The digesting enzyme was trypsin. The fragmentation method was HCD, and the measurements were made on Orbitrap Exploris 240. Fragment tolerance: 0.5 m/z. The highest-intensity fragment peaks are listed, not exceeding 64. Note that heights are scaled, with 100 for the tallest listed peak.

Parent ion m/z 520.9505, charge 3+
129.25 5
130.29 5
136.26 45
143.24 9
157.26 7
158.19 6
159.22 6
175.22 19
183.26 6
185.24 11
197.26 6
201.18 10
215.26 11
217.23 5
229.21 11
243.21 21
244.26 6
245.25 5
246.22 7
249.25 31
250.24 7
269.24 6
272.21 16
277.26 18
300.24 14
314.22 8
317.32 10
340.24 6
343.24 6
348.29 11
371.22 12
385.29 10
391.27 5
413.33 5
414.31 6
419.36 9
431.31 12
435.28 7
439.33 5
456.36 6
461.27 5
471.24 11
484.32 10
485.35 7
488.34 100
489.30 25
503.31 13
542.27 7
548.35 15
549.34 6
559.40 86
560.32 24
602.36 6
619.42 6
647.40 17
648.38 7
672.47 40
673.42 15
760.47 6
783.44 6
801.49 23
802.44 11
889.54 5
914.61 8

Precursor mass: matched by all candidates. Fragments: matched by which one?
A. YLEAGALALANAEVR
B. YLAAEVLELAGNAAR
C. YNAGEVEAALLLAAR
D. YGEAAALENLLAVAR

Candidate B.

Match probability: 99%
Interpreted peaks: y5 = 488.34; y6 = 559.40; imm(Y) = 136.26; y7 = 672.47; a2 = 249.25; y5 iso1 = 489.30; y6 iso1 = 560.32; y8 = 801.49; y1 = 175.22; b2 = 277.26; b6 = 647.40; b5 = 548.35; y7 iso1 = 673.42; y3-NH3 = 300.24; y4 = 431.31; b3 = 348.29; y5-NH3 = 471.24; y2-NH3 = 229.21; y8 iso1 = 802.44; y3 = 317.32; b4 = 419.36; y9 = 914.61; y1-H2O = 157.26; b6 iso1 = 648.38; y2 = 246.22; b7 = 760.47; y4-NH3 = 414.31; b5 iso1 = 549.34; y3++ = 159.22; a6 = 619.42; y4-H2O = 413.33; b8 = 889.54; a4 = 391.27